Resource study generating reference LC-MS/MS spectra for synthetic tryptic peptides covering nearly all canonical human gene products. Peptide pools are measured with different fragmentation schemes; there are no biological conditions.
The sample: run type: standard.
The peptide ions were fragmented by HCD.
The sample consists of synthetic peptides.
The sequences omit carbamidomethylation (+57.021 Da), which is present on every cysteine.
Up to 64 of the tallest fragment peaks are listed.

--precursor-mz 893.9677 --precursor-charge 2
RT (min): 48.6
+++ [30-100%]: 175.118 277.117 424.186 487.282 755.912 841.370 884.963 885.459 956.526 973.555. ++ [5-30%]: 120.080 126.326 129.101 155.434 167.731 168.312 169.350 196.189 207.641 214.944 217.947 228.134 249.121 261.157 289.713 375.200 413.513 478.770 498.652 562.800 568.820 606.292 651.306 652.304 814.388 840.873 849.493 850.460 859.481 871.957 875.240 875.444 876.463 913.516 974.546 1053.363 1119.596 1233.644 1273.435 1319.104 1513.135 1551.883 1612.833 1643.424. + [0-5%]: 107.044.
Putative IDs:
#1 FEFLNYPPFTRSLR 90%
Modified residues: none; Molecular formula: C86H123N21O21; Mass error: +0.3 ppm; Matched intensity: 63%
Peak annotations: 956.526 (y8-NH3), 755.912 (y12 2+), 973.555 (y8), 277.117 (b2), 175.118 (y1), 885.459 (precursor-NH3 2+), 424.186 (b3), 487.282 (y8 2+), 884.963 (precursor-H2O 2+), 120.080 (Imm-F), 1612.833 (b13), 261.157 (int FL), 249.121 (a2), 228.134 (int LN), 375.200 (int FLN), 1233.644 (y10-NH3), 859.481 (y7-NH3), 1119.596 (y9-NH3), 568.820 (y9 2+), 814.388 (b6), 478.770 (y8-NH3 2+), 651.306 (b5)